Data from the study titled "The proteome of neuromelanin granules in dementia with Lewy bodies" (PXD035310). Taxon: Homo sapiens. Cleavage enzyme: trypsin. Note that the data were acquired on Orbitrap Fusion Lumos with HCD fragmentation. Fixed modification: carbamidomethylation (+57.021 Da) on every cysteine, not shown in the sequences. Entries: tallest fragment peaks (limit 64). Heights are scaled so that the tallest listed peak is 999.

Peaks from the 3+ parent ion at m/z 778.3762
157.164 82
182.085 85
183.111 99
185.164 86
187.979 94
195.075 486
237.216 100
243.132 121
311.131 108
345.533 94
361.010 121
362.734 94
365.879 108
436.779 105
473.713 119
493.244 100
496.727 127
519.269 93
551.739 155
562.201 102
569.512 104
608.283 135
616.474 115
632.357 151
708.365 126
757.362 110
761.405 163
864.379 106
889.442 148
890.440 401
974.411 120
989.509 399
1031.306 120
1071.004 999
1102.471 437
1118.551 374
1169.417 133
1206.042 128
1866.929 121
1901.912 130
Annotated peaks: 632.357 y6; 761.405 y7 +E; 890.440 y8 +E; 989.509 y9 +V; 1118.551 y10 +E; 974.411 b8; 1102.471 b9 +Q; 551.739 b9²⁺; 608.283 b10²⁺ +I
Peptide: YTSHVQEEQIEVEETIEAAK, 90%
Modifications: none
Molecular formula: C100H157N25O39
Theoretical neutral mass: 2332.1071 Da
Precursor mass error: -0.1 ppm
Explained intensity: 33%
Bond coverage: 7 of 19
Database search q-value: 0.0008
Taxon: Homo sapiens
Measured neutral mass: 2332.107 Da
Specificity: one end was not made by the enzyme
Order not shown by the fragments: Y1-E8, T15-K20